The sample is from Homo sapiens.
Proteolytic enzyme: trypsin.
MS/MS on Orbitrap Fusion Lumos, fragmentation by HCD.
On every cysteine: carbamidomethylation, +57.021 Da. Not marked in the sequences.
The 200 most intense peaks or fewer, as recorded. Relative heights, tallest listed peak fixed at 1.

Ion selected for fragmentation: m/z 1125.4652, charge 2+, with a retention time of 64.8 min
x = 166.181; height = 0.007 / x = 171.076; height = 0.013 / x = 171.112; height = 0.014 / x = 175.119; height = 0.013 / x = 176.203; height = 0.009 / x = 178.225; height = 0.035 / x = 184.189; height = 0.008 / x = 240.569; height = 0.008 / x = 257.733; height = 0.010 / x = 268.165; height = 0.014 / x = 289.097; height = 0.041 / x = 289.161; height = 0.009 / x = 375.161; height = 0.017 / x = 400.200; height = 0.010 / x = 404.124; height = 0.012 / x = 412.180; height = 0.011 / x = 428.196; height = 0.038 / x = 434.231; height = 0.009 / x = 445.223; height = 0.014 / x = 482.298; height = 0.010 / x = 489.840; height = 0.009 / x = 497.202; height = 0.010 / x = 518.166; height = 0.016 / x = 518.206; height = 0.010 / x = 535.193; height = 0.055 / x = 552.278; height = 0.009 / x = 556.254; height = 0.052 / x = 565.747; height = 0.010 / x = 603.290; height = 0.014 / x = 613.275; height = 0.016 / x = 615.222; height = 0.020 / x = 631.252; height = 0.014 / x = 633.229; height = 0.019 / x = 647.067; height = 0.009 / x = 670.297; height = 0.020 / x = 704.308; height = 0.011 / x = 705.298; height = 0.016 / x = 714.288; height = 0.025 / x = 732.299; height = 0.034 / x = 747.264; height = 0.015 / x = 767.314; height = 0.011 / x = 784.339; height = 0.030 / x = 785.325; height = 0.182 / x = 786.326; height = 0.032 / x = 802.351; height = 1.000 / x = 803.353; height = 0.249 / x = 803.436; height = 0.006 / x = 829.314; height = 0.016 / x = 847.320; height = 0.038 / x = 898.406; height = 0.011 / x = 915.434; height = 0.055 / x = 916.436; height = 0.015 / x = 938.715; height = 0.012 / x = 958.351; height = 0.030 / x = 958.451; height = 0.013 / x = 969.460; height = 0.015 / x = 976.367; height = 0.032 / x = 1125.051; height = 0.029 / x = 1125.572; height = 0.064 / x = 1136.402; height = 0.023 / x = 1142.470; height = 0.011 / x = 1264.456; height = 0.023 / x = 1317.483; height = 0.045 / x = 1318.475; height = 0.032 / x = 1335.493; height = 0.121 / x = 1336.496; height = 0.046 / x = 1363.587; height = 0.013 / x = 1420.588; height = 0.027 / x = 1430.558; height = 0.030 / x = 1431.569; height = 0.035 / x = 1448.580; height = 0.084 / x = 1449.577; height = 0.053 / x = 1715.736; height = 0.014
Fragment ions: y4 = 375.161 | y5 +C = 535.193 | y7 +GL = 705.298 | y8 +P = 802.351 | y9 +I = 915.434 | b5 = 518.206 | b6 +D = 633.229 | b7 +V = 732.299 | b8 +D = 847.320 | b9 +E = 976.367 | b10 +C = 1136.402 | b11 +Q = 1264.456 | b12 +A = 1335.493 | b13 +I = 1448.580 | b16 +PGL = 1715.736 | y5-NH3 = 518.166 | y6-NH3 = 631.252 | y8-NH3 = 785.325 | y9-NH3 = 898.406 | b6-H2O = 615.222 | b7-H2O = 714.288 | b8-H2O = 829.314 | b9-H2O = 958.351 | b12-H2O = 1317.483 | b13-H2O = 1430.558 | a13 = 1420.588 | internal-GL = 171.112 | internal-IPG = 268.165 | internal-CQ = 289.097 | internal-CQD = 404.124 | internal-PGLC = 428.196 | internal-PGLCQ = 556.254 | internal-PGLCQG = 613.275 | y8-NH3 M+1 = 786.326 | y8 M+1 = 803.353 | y9 M+1 = 916.436 | b12-H2O M+1 = 1318.475 | b12 M+1 = 1336.496 | b13-H2O M+1 = 1431.569 | b13 M+1 = 1449.577
Top hit: TGACQDVDECQAIPGLCQGGN
Confidence in the match: 50%
Other contenders: TGACQDVDECQAIPGICQGGN 50%
The sequence fits with Ile and with Leu.